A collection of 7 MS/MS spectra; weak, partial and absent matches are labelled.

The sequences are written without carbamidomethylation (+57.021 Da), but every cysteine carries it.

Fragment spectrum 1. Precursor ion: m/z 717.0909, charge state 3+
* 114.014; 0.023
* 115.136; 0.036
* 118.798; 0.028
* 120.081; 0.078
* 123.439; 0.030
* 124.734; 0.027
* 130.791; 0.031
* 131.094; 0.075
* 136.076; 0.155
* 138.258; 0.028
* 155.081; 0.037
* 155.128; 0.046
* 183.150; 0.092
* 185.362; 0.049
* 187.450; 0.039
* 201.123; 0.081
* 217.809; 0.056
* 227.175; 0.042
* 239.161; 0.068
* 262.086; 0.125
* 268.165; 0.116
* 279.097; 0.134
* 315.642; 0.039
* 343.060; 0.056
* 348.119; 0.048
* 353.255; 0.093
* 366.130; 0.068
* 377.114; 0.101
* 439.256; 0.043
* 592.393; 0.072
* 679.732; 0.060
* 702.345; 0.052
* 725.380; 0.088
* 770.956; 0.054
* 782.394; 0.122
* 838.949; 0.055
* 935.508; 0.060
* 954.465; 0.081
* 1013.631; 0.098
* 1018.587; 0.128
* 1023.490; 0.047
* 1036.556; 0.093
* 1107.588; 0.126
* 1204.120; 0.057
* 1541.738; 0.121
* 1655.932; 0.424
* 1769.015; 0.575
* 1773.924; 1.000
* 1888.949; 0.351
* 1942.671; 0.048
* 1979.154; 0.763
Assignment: IGPILDTNALQGEVK(+8)PVLQK(+8) - likely
Assignments:
* 114.014; 0.023 ?
* 115.136; 0.036 ?
* 118.798; 0.028 ?
* 120.081; 0.078 ?
* 123.439; 0.030 ?
* 124.734; 0.027 ?
* 130.791; 0.031 ?
* 131.094; 0.075 ?
* 136.076; 0.155 ?
* 138.258; 0.028 ?
* 155.081; 0.037 ?
* 155.128; 0.046 y1
* 183.150; 0.092 ?
* 185.362; 0.049 ?
* 187.450; 0.039 ?
* 201.123; 0.081 ?
* 217.809; 0.056 ?
* 227.175; 0.042 ?
* 239.161; 0.068 ?
* 262.086; 0.125 ?
* 268.165; 0.116 b3
* 279.097; 0.134 ?
* 315.642; 0.039 ?
* 343.060; 0.056 ?
* 348.119; 0.048 ?
* 353.255; 0.093 ?
* 366.130; 0.068 ?
* 377.114; 0.101 ?
* 439.256; 0.043 int. PILD
* 592.393; 0.072 y5
* 679.732; 0.060 ?
* 702.345; 0.052 ?
* 725.380; 0.088 ?
* 770.956; 0.054 y14(2+)
* 782.394; 0.122 ?
* 838.949; 0.055 ?
* 935.508; 0.060 ?
* 954.465; 0.081 ?
* 1013.631; 0.098 y9
* 1018.587; 0.128 y19(2+)
* 1023.490; 0.047 ?
* 1036.556; 0.093 ?
* 1107.588; 0.126 ?
* 1204.120; 0.057 ?
* 1541.738; 0.121 ?
* 1655.932; 0.424 y15
* 1769.015; 0.575 y16
* 1773.924; 1.000 ?
* 1888.949; 0.351 ?
* 1942.671; 0.048 ?
* 1979.154; 0.763 y18

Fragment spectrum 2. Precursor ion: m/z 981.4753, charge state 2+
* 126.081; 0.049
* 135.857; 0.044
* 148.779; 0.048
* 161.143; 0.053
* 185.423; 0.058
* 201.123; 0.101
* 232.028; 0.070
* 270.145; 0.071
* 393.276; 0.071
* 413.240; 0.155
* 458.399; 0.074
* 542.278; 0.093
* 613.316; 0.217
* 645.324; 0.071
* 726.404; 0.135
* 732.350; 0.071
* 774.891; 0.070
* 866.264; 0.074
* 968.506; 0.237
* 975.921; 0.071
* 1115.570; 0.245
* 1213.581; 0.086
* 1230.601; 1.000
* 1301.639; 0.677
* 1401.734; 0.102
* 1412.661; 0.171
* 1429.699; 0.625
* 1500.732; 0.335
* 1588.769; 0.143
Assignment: SSLSSAQADFNQLAELDR(+10) - confident
Assignments:
* 126.081; 0.049 ?
* 135.857; 0.044 ?
* 148.779; 0.048 ?
* 161.143; 0.053 ?
* 185.423; 0.058 ?
* 201.123; 0.101 int. SL
* 232.028; 0.070 ?
* 270.145; 0.071 b3-H2O
* 393.276; 0.071 ?
* 413.240; 0.155 y3
* 458.399; 0.074 ?
* 542.278; 0.093 y4
* 613.316; 0.217 y5
* 645.324; 0.071 ?
* 726.404; 0.135 y6
* 732.350; 0.071 b8
* 774.891; 0.070 ?
* 866.264; 0.074 ?
* 968.506; 0.237 y8
* 975.921; 0.071 ?
* 1115.570; 0.245 y9
* 1213.581; 0.086 y10-NH3
* 1230.601; 1.000 y10
* 1301.639; 0.677 y11
* 1401.734; 0.102 ?
* 1412.661; 0.171 y12-NH3
* 1429.699; 0.625 y12
* 1500.732; 0.335 y13
* 1588.769; 0.143 ?

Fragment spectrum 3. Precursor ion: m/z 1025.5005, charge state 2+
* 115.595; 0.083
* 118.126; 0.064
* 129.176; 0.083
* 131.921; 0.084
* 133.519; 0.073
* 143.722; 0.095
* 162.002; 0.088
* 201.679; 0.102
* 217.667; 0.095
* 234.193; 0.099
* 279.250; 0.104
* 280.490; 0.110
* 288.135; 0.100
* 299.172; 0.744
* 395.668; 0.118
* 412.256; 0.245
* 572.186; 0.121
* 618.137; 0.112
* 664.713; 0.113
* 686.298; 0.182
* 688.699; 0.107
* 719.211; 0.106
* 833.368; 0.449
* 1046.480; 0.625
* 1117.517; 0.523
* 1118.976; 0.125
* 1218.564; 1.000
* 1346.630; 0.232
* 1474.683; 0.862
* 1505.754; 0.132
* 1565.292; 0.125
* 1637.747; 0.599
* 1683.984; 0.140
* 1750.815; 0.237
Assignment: GLQEFQQEMEPKLSCPK with an M+1 precursor - unlikely
Assignments:
* 115.595; 0.083 ?
* 118.126; 0.064 ?
* 129.176; 0.083 ?
* 131.921; 0.084 ?
* 133.519; 0.073 ?
* 143.722; 0.095 ?
* 162.002; 0.088 ?
* 201.679; 0.102 ?
* 217.667; 0.095 ?
* 234.193; 0.099 ?
* 279.250; 0.104 ?
* 280.490; 0.110 ?
* 288.135; 0.100 ?
* 299.172; 0.744 b3
* 395.668; 0.118 ?
* 412.256; 0.245 ?
* 572.186; 0.121 ?
* 618.137; 0.112 ?
* 664.713; 0.113 ?
* 686.298; 0.182 b6-NH3
* 688.699; 0.107 ?
* 719.211; 0.106 ?
* 833.368; 0.449 ?
* 1046.480; 0.625 ?
* 1117.517; 0.523 ?
* 1118.976; 0.125 ?
* 1218.564; 1.000 y10
* 1346.630; 0.232 y11
* 1474.683; 0.862 y12
* 1505.754; 0.132 ?
* 1565.292; 0.125 ?
* 1637.747; 0.599 ?
* 1683.984; 0.140 ?
* 1750.815; 0.237 y14

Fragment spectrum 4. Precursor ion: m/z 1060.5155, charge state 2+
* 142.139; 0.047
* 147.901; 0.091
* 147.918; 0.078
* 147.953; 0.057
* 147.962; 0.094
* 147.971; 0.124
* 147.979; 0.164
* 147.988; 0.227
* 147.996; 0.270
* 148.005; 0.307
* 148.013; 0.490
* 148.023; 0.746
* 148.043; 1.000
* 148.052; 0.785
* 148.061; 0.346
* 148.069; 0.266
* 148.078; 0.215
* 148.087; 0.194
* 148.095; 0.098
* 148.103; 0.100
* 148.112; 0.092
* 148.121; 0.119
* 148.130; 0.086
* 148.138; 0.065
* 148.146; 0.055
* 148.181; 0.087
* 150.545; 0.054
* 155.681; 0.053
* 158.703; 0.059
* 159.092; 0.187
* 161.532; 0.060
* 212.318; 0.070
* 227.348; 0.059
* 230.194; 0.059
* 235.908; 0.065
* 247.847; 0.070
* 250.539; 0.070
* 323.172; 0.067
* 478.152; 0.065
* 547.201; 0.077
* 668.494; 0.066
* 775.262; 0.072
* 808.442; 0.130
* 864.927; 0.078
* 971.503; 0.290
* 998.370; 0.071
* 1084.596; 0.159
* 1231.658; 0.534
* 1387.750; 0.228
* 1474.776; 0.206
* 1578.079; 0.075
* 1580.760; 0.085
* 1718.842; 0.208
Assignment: SGAWDESGVFIYTTSNHIK(+8) - probable
Assignments:
* 142.139; 0.047 ?
* 147.901; 0.091 ?
* 147.918; 0.078 ?
* 147.953; 0.057 ?
* 147.962; 0.094 ?
* 147.971; 0.124 ?
* 147.979; 0.164 ?
* 147.988; 0.227 ?
* 147.996; 0.270 ?
* 148.005; 0.307 ?
* 148.013; 0.490 ?
* 148.023; 0.746 ?
* 148.043; 1.000 ?
* 148.052; 0.785 ?
* 148.061; 0.346 ?
* 148.069; 0.266 ?
* 148.078; 0.215 ?
* 148.087; 0.194 ?
* 148.095; 0.098 ?
* 148.103; 0.100 ?
* 148.112; 0.092 ?
* 148.121; 0.119 ?
* 148.130; 0.086 ?
* 148.138; 0.065 ?
* 148.146; 0.055 ?
* 148.181; 0.087 ?
* 150.545; 0.054 ?
* 155.681; 0.053 ?
* 158.703; 0.059 ?
* 159.092; 0.187 immonium W
* 161.532; 0.060 ?
* 212.318; 0.070 ?
* 227.348; 0.059 ?
* 230.194; 0.059 ?
* 235.908; 0.065 ?
* 247.847; 0.070 ?
* 250.539; 0.070 ?
* 323.172; 0.067 ?
* 478.152; 0.065 ?
* 547.201; 0.077 ?
* 668.494; 0.066 ?
* 775.262; 0.072 ?
* 808.442; 0.130 y7
* 864.927; 0.078 ?
* 971.503; 0.290 y8
* 998.370; 0.071 ?
* 1084.596; 0.159 y9
* 1231.658; 0.534 y10
* 1387.750; 0.228 y12
* 1474.776; 0.206 y13
* 1578.079; 0.075 ?
* 1580.760; 0.085 ?
* 1718.842; 0.208 y15

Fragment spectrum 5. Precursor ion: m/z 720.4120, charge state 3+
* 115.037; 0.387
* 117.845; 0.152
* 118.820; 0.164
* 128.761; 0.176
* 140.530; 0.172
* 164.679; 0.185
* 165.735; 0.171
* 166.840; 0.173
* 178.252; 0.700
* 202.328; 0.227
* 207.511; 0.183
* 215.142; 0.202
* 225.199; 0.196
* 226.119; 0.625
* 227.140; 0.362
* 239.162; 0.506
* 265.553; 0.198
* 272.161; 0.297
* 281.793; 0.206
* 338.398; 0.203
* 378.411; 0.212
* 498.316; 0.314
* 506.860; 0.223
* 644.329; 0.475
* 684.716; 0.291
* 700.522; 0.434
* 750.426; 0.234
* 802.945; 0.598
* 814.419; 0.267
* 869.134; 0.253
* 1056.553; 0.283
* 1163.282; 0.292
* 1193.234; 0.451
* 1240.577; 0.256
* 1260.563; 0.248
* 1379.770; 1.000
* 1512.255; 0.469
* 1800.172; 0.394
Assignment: SAILGLPQPLLELNDSPVFK(+8) - probable
Assignments:
* 115.037; 0.387 ?
* 117.845; 0.152 ?
* 118.820; 0.164 ?
* 128.761; 0.176 ?
* 140.530; 0.172 ?
* 164.679; 0.185 ?
* 165.735; 0.171 ?
* 166.840; 0.173 ?
* 178.252; 0.700 ?
* 202.328; 0.227 ?
* 207.511; 0.183 ?
* 215.142; 0.202 ?
* 225.199; 0.196 ?
* 226.119; 0.625 ?
* 227.140; 0.362 ?
* 239.162; 0.506 ?
* 265.553; 0.198 ?
* 272.161; 0.297 b3
* 281.793; 0.206 ?
* 338.398; 0.203 ?
* 378.411; 0.212 ?
* 498.316; 0.314 y4
* 506.860; 0.223 ?
* 644.329; 0.475 ?
* 684.716; 0.291 ?
* 700.522; 0.434 ?
* 750.426; 0.234 ?
* 802.945; 0.598 y14(2+)
* 814.419; 0.267 y7
* 869.134; 0.253 ?
* 1056.553; 0.283 y9
* 1163.282; 0.292 ?
* 1193.234; 0.451 ?
* 1240.577; 0.256 ?
* 1260.563; 0.248 ?
* 1379.770; 1.000 y12
* 1512.255; 0.469 ?
* 1800.172; 0.394 ?

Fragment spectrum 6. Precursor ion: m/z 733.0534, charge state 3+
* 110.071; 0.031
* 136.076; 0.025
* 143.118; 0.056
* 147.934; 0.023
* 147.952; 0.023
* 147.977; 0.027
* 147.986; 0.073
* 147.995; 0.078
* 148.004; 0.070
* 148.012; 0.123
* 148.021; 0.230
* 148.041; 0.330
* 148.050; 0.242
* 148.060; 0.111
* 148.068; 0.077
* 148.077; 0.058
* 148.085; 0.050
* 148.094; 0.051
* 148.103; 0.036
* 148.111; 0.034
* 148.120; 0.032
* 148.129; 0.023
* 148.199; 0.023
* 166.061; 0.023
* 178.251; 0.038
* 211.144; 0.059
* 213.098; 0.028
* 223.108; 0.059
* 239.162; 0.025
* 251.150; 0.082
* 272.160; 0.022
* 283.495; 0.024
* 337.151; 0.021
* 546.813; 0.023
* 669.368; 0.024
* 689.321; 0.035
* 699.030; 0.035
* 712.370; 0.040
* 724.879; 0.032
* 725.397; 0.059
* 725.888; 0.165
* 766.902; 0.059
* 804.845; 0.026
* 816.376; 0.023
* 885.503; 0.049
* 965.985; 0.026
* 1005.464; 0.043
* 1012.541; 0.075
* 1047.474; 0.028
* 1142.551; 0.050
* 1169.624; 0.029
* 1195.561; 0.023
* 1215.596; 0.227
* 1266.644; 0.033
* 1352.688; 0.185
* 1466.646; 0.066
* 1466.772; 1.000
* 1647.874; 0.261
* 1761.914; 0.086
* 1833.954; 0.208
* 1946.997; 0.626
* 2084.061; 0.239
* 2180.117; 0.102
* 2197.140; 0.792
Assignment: unidentified

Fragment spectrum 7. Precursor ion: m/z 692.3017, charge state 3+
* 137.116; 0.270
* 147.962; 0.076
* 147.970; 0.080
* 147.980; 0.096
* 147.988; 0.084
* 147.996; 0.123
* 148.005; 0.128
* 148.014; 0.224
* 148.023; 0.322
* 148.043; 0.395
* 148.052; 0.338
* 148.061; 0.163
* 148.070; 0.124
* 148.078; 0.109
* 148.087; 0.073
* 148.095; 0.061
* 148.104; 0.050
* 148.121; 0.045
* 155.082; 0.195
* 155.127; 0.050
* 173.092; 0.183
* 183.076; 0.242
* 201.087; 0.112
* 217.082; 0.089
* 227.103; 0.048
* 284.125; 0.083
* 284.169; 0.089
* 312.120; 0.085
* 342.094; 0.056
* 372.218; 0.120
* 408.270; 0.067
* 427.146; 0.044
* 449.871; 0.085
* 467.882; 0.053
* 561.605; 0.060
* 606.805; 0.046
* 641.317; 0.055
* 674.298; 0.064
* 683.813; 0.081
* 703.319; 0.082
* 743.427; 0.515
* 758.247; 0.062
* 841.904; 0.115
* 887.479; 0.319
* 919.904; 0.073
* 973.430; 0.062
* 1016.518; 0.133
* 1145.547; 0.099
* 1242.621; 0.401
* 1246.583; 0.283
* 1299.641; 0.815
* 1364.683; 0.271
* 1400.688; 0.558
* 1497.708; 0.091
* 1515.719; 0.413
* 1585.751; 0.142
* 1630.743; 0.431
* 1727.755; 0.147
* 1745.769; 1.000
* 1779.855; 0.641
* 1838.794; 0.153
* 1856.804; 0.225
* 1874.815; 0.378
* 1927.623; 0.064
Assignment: EAEDDDTGPEEGSPPK(+8)EEK(+8) - confident
Assignments:
* 137.116; 0.270 y1-H2O
* 147.962; 0.076 ?
* 147.970; 0.080 ?
* 147.980; 0.096 ?
* 147.988; 0.084 ?
* 147.996; 0.123 ?
* 148.005; 0.128 ?
* 148.014; 0.224 ?
* 148.023; 0.322 ?
* 148.043; 0.395 ?
* 148.052; 0.338 ?
* 148.061; 0.163 ?
* 148.070; 0.124 ?
* 148.078; 0.109 ?
* 148.087; 0.073 ?
* 148.095; 0.061 ?
* 148.104; 0.050 ?
* 148.121; 0.045 ?
* 155.082; 0.195 int. GP
* 155.127; 0.050 y1
* 173.092; 0.183 a2
* 183.076; 0.242 b2-H2O
* 201.087; 0.112 b2
* 217.082; 0.089 int. DT
* 227.103; 0.048 int. PE
* 284.125; 0.083 int. GPE
* 284.169; 0.089 y2
* 312.120; 0.085 b3-H2O
* 342.094; 0.056 ?
* 372.218; 0.120 y6(2+)
* 408.270; 0.067 ?
* 427.146; 0.044 b4-H2O
* 449.871; 0.085 ?
* 467.882; 0.053 ?
* 561.605; 0.060 ?
* 606.805; 0.046 ?
* 641.317; 0.055 y12-H2O(2+)
* 674.298; 0.064 ?
* 683.813; 0.081 ?
* 703.319; 0.082 ?
* 743.427; 0.515 y6
* 758.247; 0.062 b7-H2O
* 841.904; 0.115 ?
* 887.479; 0.319 y8
* 919.904; 0.073 ?
* 973.430; 0.062 y18(2+)
* 1016.518; 0.133 y9
* 1145.547; 0.099 ?
* 1242.621; 0.401 y11
* 1246.583; 0.283 ?
* 1299.641; 0.815 y12
* 1364.683; 0.271 ?
* 1400.688; 0.558 y13
* 1497.708; 0.091 y14-H2O
* 1515.719; 0.413 y14
* 1585.751; 0.142 ?
* 1630.743; 0.431 y15
* 1727.755; 0.147 y16-H2O
* 1745.769; 1.000 y16
* 1779.855; 0.641 ?
* 1838.794; 0.153 ?
* 1856.804; 0.225 y17-H2O
* 1874.815; 0.378 y17
* 1927.623; 0.064 ?

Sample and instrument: The origin of the sample is Homo sapiens. The peptides come from proteins digested with trypsin. Which instrument? Orbitrap Fusion Lumos. Fragments with a clear isotope pattern were recalculated as singly charged ions.